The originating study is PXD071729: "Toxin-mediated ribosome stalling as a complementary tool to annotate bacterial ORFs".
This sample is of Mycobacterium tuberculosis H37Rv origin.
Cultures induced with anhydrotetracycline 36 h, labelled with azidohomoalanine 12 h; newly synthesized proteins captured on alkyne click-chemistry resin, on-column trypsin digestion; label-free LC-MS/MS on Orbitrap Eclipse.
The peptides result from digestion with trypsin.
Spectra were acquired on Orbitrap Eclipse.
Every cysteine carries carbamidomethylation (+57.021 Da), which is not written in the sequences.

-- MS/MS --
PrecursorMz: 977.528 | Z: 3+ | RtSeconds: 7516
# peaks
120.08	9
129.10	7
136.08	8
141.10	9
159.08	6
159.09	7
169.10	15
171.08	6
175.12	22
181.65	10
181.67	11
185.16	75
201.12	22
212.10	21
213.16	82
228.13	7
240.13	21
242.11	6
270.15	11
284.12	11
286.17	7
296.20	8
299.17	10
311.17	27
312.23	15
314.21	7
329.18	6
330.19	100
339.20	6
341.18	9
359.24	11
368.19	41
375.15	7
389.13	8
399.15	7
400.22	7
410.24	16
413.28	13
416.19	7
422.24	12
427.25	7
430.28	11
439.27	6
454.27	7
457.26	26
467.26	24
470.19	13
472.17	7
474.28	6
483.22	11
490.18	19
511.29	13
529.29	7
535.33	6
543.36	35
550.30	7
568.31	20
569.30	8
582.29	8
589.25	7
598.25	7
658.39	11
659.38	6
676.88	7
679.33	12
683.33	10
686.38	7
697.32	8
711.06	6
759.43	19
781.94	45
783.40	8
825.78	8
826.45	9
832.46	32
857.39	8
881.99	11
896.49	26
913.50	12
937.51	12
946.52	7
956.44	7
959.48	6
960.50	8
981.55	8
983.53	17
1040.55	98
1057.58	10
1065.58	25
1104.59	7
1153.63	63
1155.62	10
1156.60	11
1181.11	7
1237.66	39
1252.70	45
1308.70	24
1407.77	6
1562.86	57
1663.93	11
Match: VLVTSADDPAAQVTPNVVIGSHTDLAALR (confident, 99%)
Modifications: none; Share of listed intensity explained: 63%; Bonds covered: 20 of 28; Protein match: N5-carboxyaminoimidazole ribonucleotide synthase (purK, P9WHL9); Position in protein: 45-73; Species: Mycobacterium tuberculosis; Neutral mass: 2929.562 Da
Fragment ions: 141.10 internal PA-CO, 159.08 internal SA, 169.10 internal PA, 175.12 y1, 185.16 a2, 201.12 internal VT, 212.10 internal PN, 213.16 b2, 228.13 internal QV, 240.13 internal PAA, 284.12 internal DPA, 296.20 internal LVT-H2O, 299.17 internal AQV, 311.17 internal PNV, 312.23 b3, 314.21 internal LVT, 329.18 internal QVT, 359.24 y3, 368.19 internal PAAQ, 375.15 internal TSAD, 389.13 internal SADD, 399.15 internal ADDP, 400.22 internal AQVT, 410.24 internal PNVV, 413.28 b4, 430.28 y4, 467.26 internal PAAQV, 543.36 y5, 568.31 y11-H2O++, 658.39 y6, 686.38 b7, 759.43 y7, 781.94 y15++, 783.40 b8-H2O, 832.46 y16++, 881.99 y17++, 896.49 y8, 937.51 y18-NH3++, 981.55 y19++, 983.53 y9, 1040.55 y10, 1065.58 y21++, 1153.63 y11, 1252.70 y12, 1562.86 y15, 1663.93 y16